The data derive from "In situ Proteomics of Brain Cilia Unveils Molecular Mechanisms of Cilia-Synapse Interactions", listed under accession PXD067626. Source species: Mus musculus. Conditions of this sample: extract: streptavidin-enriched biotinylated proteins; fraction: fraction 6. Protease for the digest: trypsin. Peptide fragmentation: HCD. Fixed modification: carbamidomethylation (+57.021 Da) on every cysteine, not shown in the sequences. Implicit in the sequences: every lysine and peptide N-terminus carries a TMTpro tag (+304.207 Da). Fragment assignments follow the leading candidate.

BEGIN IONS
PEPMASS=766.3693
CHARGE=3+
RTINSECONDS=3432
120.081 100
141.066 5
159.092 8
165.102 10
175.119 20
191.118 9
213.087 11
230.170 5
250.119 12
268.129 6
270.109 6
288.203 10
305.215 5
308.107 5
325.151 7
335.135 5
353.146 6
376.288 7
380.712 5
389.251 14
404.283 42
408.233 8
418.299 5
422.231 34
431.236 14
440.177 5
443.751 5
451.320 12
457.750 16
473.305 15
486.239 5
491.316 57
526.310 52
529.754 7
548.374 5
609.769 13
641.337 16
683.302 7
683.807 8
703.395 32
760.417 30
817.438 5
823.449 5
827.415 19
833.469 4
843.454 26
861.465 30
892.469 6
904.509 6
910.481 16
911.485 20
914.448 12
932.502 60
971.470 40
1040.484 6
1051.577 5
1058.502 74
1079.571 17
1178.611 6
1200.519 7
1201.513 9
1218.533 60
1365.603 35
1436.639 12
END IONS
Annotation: y1 +R (175.12) | y2 +L (288.20) | y3 +T (389.25) | y4 +H (526.31) | y5 +D (641.34) | y6 +W (827.42) | y7 +S (914.45) | y8 +G (971.47) | y8^2 (486.24) | y9 +S (1058.50) | y9^2 (529.75) | y10 +C (1218.53) | y10^2 (609.77) | y11 +F (1365.60) | y11^2 (683.30) | y12 +A (1436.64) | b1 +V (404.28) | b2 +S (491.32) | b4 +PD (703.40) | b5 +G (760.42) | b6 +T (861.47) | b7 +A (932.50) | b8 +F (1079.57) | y9-H2O (1040.48) | y10-H2O (1200.52) | y10-NH3 (1201.51) | b2-H2O (473.31) | b6-H2O (843.45) | a1 (376.29) | a6 (833.47) | a7 (904.51) | a8 (1051.58) | int. PD (213.09) | int. PDG (270.11) | int. FC (308.11) | F immonium (120.08) | W immonium (159.09) | cleaved tag (305.22) | y11^2 13C (683.81)
Best match: VSPDGTAFCSGSWDHTLR 99%
Modified residues: only the fixed ones
Chemical formula: C93[13C]7H150N26[15N]2O32S
Matched intensity: 79%
Backbone bonds with an ion: 16 of 17
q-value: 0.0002